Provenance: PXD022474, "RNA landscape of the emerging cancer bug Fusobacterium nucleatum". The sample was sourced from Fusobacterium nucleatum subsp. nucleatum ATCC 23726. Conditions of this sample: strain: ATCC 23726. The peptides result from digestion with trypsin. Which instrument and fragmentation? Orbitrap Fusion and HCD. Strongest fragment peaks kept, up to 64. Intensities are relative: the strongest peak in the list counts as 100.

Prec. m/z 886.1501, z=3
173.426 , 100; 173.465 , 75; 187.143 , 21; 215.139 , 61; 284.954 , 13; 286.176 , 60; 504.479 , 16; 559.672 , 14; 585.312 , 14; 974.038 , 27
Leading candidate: TLAIPVDPELTEEEKEYIVNILK
Conf.: toss-up, 60%
Other possibilities: none
Precursor neutral mass: 2655.428 Da
Peak assignments: [(187.14, "y3 2+"), (215.14, "b2"), (286.18, "b3"), (974.04, "y16 2+")]